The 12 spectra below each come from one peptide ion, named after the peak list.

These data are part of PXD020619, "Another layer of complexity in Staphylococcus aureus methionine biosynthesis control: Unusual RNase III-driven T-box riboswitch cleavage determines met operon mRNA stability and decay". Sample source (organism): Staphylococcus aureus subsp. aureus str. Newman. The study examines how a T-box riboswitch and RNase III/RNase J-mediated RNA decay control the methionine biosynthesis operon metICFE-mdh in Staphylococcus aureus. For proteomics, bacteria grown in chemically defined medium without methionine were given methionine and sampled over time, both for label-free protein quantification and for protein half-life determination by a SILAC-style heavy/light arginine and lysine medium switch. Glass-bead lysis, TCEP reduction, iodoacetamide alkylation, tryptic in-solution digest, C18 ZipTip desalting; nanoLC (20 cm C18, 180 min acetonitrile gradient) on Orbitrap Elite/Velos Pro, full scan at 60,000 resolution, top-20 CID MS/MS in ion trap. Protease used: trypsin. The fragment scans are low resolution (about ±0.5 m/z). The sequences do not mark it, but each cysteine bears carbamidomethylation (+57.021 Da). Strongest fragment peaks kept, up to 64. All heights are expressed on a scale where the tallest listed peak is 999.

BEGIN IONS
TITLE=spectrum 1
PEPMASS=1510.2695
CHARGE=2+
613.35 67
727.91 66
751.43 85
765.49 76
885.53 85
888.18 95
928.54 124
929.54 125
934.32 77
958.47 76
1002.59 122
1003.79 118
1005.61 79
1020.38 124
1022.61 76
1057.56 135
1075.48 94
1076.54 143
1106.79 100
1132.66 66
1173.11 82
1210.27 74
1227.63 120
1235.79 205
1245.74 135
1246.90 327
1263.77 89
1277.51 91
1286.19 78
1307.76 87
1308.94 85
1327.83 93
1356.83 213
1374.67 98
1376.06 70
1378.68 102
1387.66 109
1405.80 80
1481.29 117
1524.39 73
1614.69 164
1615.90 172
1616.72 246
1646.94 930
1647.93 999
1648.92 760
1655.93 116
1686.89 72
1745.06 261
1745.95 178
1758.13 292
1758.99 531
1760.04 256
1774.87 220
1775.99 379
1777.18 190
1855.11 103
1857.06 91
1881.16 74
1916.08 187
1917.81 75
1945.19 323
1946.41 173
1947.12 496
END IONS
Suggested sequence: ITEDVLEQFGIQPNEASQFVNTIADIK
How sure: 0.90
Lower-ranked matches: -
Molecular formula: C134H211N33O46 | Theoretical neutral mass: 3018.5186 Da | Matched intensity: 33% | Bonds covered: 6 of 26 | Species: Staphylococcus aureus | Residues the ladder does not order: I1-Q8, P13-A16, S17-K27
Peak identities: 1647.93 is y15 isotope, 1646.94 is y15, 1945.19 is y18, 1774.87 is y16, 1356.83 is b12-NH3, 1235.79 is y11, 1245.74 is b11, 1057.56 is b9-H2O, 928.54 is b8, 1002.59 is y9-H2O, 1227.63 is b11-H2O, 888.18 is y16++, 1075.48 is b9, 1132.66 is b10

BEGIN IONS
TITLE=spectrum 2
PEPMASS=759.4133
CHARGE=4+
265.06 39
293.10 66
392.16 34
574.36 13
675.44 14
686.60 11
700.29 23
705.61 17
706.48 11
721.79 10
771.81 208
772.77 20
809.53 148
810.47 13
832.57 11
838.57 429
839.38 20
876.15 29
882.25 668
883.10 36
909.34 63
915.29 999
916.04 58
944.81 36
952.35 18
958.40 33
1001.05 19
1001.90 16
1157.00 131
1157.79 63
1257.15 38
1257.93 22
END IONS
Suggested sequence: YEVMSIPTLIVFKDGQPVDKVVGFQPK
How sure: 0.90
Lower-ranked matches: -
Molecular formula: C142H224N32O39S | Theoretical neutral mass: 3033.6249 Da | Matched intensity: 85% | Bonds covered: 7 of 26 | Species: Staphylococcus aureus | Residues the ladder does not order: Y1-E2, P7-I10, V11-D14, G15-K27
Peak identities: 915.29 is y25+++, 882.25 is y24+++, 838.57 is b15-H2O++ or y23+++, 771.81 is y21+++, 809.53 is y22+++, 1157.00 is y21++, 293.10 is b2, 265.06 is a2, 1257.15 is y23++, 944.81 is y17++, 392.16 is b3, 700.29 is y13++

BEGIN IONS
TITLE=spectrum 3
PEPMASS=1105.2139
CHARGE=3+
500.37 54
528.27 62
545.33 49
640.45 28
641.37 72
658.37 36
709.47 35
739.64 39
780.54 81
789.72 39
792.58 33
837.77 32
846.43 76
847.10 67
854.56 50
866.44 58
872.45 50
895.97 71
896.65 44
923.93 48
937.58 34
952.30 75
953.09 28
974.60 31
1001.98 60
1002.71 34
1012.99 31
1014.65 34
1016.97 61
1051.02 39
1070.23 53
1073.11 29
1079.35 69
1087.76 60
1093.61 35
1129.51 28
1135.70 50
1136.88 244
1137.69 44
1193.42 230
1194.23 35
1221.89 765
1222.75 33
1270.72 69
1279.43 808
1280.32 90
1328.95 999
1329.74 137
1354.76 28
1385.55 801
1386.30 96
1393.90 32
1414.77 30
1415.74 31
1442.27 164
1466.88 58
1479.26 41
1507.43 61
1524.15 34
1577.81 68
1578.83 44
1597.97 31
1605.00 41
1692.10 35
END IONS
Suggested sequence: [Gln->pyro-Glu]-QGDMIIVDGLNGDVIVNPTEDELIAYQDKR
How sure: 0.90
Lower-ranked matches: -
Molecular formula: C143H229N37O51S | Theoretical neutral mass: 3312.6184 Da | Matched intensity: 7% | Bonds covered: 7 of 29 | Residues the ladder does not order: Q1-I6, V7-D13, V14-I15, V16-N17, P18-D21, E22-I24, Y26-R30
Peak identities: 780.54 is y6, 641.37 is b6, 895.97 is y15++, 1577.81 is y13, 1001.98 is y17++, 1135.70 is y9, 1578.83 is y13 isotope, 709.47 is y5

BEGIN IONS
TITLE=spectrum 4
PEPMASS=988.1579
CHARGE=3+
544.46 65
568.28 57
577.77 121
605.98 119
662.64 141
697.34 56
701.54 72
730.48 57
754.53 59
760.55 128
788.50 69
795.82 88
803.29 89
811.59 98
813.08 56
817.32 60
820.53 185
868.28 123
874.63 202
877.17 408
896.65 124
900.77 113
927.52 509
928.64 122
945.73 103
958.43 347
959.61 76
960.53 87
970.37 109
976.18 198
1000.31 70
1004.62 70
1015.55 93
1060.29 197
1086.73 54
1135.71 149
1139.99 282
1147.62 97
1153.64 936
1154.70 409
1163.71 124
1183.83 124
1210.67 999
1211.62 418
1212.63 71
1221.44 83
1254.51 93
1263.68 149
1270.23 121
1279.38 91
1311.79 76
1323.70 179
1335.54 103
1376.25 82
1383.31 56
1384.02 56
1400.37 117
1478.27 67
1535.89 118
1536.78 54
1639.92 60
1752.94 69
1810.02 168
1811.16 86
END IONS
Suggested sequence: VLKEMEDLGFTDFNLGPEPEFFLFK
How sure: 0.99
Lower-ranked matches: -
Molecular formula: C141H204N28O40S | Theoretical neutral mass: 2961.4510 Da | Matched intensity: 62% | Bonds covered: 11 of 24 | Residues the ladder does not order: V1-K3, E4-E6, D7-L8, F10-T11, D12-N14, P17-E18, P19-E20, F21-L23, F24-K25
Peak identities: 1210.67 is y10, 1153.64 is y9, 927.52 is y7, 1211.62 is y10 isotope, 1154.70 is y9 isotope, 877.17 is b15++, 958.43 is b8, 820.53 is b14++, 1323.70 is y11, 1810.02 is b16, 1263.68 is b11, 1135.71 is y9-H2O, 662.64 is y11++, 896.65 is b16-H2O++, 928.64 is y7 isotope, 605.98 is y10++, 1335.54 is b23++, 811.59 is b14-H2O++, 1015.55 is b9, 1811.16 is b16 isotope, 959.61 is b8 isotope, 1311.79 is y22++, 701.54 is y5, 1752.94 is b15, 1639.92 is b14, 754.53 is b13-H2O++, 730.48 is b6

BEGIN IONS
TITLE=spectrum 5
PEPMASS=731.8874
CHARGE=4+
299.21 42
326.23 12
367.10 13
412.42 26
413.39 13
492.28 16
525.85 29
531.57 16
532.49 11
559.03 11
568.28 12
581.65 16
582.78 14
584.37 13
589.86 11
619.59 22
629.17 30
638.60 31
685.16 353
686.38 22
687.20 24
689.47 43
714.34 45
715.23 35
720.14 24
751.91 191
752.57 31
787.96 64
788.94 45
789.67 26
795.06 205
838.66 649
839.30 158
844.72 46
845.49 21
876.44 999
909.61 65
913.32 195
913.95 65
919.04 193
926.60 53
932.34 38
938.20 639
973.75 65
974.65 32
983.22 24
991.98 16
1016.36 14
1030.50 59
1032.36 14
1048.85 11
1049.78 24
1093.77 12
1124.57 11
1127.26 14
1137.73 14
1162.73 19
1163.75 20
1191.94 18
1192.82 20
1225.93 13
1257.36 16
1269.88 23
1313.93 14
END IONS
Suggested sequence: LGQIMEGHLEEIIDALTLSEQTDKLK
How sure: 0.99
Lower-ranked matches: -
Molecular formula: C127H214N32O44S | Theoretical neutral mass: 2923.5212 Da | Matched intensity: 65% | Bonds covered: 11 of 25 | Species: Staphylococcus aureus | Residues the ladder does not order: G7-H8, I13-A15, L16-K26
Peak identities: 876.44 is y23+++, 838.66 is y22+++, 938.20 is y25+++, 795.06 is y21+++, 919.04 is y24+++, 751.91 is y20+++, 973.75 is y17++, 787.96 is y14++, 844.72 is y15++, 714.34 is y6-H2O, 299.21 is b3, 638.60 is y11++, 525.85 is y14+++, 412.42 is b4, 687.20 is y18+++, 619.59 is b11++

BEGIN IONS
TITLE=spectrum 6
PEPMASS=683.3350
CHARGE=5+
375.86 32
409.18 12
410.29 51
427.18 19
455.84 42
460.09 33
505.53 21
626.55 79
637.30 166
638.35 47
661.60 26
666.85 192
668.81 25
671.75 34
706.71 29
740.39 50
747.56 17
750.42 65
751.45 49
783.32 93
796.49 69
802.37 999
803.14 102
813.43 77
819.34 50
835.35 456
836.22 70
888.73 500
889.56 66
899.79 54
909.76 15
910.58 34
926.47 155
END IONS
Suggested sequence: HGMTPIICVGETDEERESGKANDVVGEQVKK
How sure: 0.90
Lower-ranked matches: -
Molecular formula: C141H234N42O52S2 | Theoretical neutral mass: 3411.6399 Da | Matched intensity: 70% | Bonds covered: 6 of 30 | Species: Staphylococcus aureus | Residues the ladder does not order: H1-T4, P5-I6, E11-K31
Peak identities: 802.37 is y22+++, 888.73 is y24+++, 835.35 is b15++ or y23+++, 637.30 is b6, 926.47 is y25+++, 783.32 is y21+++, 750.42 is b7, 638.35 is b6 isotope, 455.84 is b8++, 910.58 is b8, 375.86 is b7++, 427.18 is b4

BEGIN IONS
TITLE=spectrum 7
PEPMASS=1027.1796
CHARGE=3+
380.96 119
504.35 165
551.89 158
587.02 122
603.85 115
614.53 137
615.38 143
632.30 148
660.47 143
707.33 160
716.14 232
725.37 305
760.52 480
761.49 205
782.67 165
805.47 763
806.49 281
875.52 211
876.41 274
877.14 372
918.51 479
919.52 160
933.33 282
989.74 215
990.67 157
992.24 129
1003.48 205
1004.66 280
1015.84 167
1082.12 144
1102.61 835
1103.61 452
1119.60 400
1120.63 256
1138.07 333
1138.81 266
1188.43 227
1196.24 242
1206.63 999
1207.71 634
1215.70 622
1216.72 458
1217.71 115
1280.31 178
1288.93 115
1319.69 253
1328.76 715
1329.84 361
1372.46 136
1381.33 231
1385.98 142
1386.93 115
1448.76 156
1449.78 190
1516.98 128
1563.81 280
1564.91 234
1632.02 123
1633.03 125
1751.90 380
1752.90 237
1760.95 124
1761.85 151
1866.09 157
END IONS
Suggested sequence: YRELQDIIAILGMDELSDEDKQTVER
How sure: 0.99
Lower-ranked matches: -
Molecular formula: C131H215N35O48S | Theoretical neutral mass: 3078.5179 Da | Matched intensity: 79% | Bonds covered: 16 of 25 | Species: Staphylococcus aureus | Residues the ladder does not order: Y1-D6, I8-A9, T23-R26
Peak identities: 1206.63 is y10, 1102.61 is b9, 805.47 is b6, 1328.76 is b11, 1207.71 is y10 isotope, 1215.70 is b10, 760.52 is y6, 918.51 is b7, 1216.72 is b10 isotope, 1103.61 is b9 isotope, 1119.60 is y9, 1751.90 is y15, 1329.84 is b11 isotope, 1138.07 is y20++, 933.33 is y16++, 806.49 is b6 isotope, 1004.66 is y8, 1563.81 is y13, 876.41 is y15++, 1120.63 is y9 isotope, 1319.69 is y11, 1752.90 is y15 isotope, 1564.91 is y13 isotope, 989.74 is y17++, 875.52 is y7, 761.49 is y6 isotope, 1449.78 is y25-H2O++, 504.35 is y4, 782.67 is y13++, 919.52 is b7 isotope, 551.89 is b9++, 1448.76 is y12, 1761.85 is b15 isotope, 632.30 is y5, 615.38 is y5-NH3, 660.47 is y11++ or y17+++, 1385.98 is b12, 1516.98 is b13, 1633.03 is b14 isotope, 1760.95 is b15, 1632.02 is b14, 380.96 is y6++, 603.85 is y10++, 1386.93 is b12 isotope, 1288.93 is b22++

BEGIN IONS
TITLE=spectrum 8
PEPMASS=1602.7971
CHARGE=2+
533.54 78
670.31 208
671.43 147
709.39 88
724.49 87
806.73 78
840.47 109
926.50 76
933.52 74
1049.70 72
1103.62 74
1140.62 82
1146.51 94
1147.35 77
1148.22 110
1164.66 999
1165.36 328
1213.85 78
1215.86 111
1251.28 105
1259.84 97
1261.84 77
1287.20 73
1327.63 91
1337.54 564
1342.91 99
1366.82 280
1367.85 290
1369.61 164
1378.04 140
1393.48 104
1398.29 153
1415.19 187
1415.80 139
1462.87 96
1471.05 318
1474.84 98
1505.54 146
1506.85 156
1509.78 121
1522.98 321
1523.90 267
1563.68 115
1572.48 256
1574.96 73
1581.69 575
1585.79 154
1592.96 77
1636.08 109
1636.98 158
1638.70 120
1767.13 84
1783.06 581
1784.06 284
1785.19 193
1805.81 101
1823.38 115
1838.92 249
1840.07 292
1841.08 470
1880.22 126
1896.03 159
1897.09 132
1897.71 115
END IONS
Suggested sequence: TFQGVTEDSTNEIFLRPETAQGIFVNYK
How sure: 0.90
Lower-ranked matches: -
Molecular formula: C144H218N36O47 | Theoretical neutral mass: 3203.5775 Da | Matched intensity: 30% | Bonds covered: 9 of 27 | Species: Staphylococcus aureus | Residues the ladder does not order: T1-V5, T6-E12, P17-E18, T19-Q21, G22-I23, F24-K28
Peak identities: 1783.06 is y15, 1522.98 is y13, 1840.07 is b16 isotope, 1367.85 is y12 isotope, 1784.06 is y15 isotope, 1366.82 is y12, 1523.90 is y13 isotope, 1838.92 is b16, 670.31 is y5, 1896.03 is y16, 1897.09 is y16 isotope, 1636.08 is y14, 840.47 is y7, 1140.62 is y10, 533.54 is b5, 1049.70 is b10-NH3

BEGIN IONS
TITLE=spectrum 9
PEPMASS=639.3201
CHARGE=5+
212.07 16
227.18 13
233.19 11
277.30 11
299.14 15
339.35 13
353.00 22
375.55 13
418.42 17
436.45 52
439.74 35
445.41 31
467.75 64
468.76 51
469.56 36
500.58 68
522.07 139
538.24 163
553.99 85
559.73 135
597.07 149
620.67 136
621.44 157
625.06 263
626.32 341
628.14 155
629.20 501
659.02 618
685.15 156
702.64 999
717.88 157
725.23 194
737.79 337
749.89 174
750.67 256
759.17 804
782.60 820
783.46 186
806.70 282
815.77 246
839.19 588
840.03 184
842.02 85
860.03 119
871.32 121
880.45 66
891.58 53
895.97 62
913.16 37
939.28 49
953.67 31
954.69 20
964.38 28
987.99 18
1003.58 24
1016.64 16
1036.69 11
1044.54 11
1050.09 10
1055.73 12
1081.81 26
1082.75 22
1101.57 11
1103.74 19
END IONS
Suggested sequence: NNGGGHLNHSLFWELLSPNSEEKGTVVEK
How sure: 0.90
Lower-ranked matches: -
Molecular formula: C140H214N40O46 | Theoretical neutral mass: 3191.5636 Da | Matched intensity: 56% | Bonds covered: 7 of 28 | Species: Staphylococcus aureus | Residues the ladder does not order: N1-F12, P18-E21, E22-K29
Peak identities: 702.64 is y13++, 782.60 is b14++, 759.17 is y14++, 659.02 is y12++ or b18+++, 839.19 is b15++, 626.32 is b17+++, 625.06 is b12++, 815.77 is y15++, 749.89 is y14-H2O++, 717.88 is b13++, 522.07 is b14+++, 559.73 is b15+++, 939.28 is b17++, 445.41 is y8++

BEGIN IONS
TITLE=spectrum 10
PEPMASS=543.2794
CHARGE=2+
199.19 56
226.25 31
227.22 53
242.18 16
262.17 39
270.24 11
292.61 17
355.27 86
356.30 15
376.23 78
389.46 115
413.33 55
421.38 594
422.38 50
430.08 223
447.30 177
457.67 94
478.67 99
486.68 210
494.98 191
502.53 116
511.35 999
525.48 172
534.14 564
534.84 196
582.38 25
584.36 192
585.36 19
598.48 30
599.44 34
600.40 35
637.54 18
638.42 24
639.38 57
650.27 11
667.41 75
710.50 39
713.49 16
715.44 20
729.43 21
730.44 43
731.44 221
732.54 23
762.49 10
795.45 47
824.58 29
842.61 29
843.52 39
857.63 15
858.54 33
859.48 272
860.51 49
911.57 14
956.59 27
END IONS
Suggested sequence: LLQM[Oxidation]HANSR
How sure: 0.99
Lower-ranked matches: -
Molecular formula: C44H76N16O14S | Theoretical neutral mass: 1084.5448 Da | Matched intensity: 51% | Bonds covered: 8 of 8 | Species: Staphylococcus aureus | Residues the ladder does not order: none
Peak identities: 421.38 is y7-H2O++, 534.14 is precursor-H2O++, 859.48 is y7, 731.44 is y6, 486.68 is y8++, 584.36 is y5, 447.30 is y4, 502.53 is b4, 355.27 is b3, 376.23 is y3, 639.38 is b5, 199.19 is a2, 227.22 is b2, 860.51 is y7 isotope, 262.17 is y2, 710.50 is b6, 824.58 is b7, 732.54 is y6 isotope, 585.36 is y5 isotope, 356.30 is b3 isotope, 911.57 is b8

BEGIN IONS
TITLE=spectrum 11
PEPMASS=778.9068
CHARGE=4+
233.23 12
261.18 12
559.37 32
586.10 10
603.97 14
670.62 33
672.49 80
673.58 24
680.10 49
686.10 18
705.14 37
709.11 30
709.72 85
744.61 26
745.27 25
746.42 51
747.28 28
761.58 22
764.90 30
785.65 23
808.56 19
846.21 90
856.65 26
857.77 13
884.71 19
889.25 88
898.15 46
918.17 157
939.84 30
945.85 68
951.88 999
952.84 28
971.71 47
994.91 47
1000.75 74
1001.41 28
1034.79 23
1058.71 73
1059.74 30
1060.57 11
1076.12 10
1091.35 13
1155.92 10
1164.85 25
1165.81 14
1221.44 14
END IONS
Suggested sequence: LFTSESVTEGHPDKIADQVSDAILDAILK
How sure: 0.99
Lower-ranked matches: -
Molecular formula: C137H222N34O48 | Theoretical neutral mass: 3111.5976 Da | Matched intensity: 69% | Bonds covered: 9 of 28 | Species: Staphylococcus aureus | Residues the ladder does not order: L1-T3, E5-K14, I15-V19, D25-K29
Peak identities: 951.88 is y27+++ or b27+++, 918.17 is y26+++, 846.21 is y24+++ or b24-H2O+++, 889.25 is y25+++, 672.49 is y6, 1058.71 is y10, 746.42 is b7-H2O, 971.71 is y9, 559.37 is y5, 1059.74 is y10 isotope, 764.90 is b14++, 747.28 is b7-H2O isotope, 856.65 is y8, 1164.85 is b22++, 673.58 is y6 isotope, 785.65 is y7, 857.77 is y8 isotope

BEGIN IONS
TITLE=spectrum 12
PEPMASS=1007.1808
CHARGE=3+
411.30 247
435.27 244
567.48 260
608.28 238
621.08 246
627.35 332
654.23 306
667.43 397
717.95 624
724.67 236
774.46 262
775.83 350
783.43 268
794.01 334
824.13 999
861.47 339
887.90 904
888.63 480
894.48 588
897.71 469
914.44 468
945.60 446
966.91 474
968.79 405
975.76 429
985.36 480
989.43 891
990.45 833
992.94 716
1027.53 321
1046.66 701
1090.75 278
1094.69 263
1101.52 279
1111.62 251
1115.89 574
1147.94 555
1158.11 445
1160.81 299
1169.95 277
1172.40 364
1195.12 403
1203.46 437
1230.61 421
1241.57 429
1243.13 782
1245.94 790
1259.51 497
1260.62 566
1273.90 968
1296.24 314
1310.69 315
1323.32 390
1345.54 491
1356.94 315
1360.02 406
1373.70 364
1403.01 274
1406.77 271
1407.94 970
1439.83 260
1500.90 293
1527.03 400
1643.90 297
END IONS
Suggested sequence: ITEDVLEQFGIQPNEASQFVNTIADIK
How sure: 0.90
Lower-ranked matches: -
Molecular formula: C134H211N33O46 | Theoretical neutral mass: 3018.5186 Da | Matched intensity: 16% | Bonds covered: 7 of 26 | Species: Staphylococcus aureus | Residues the ladder does not order: I1-T2, E3-Q8, F9-I11, N14-V20, N21-A24, D25-K27
Peak identities: 824.13 is y15++, 887.90 is y16++, 1046.66 is y19++, 1323.32 is b24++, 1373.70 is b12, 775.83 is y14++, 1101.52 is y20-H2O++, 1403.01 is y25++, 774.46 is y7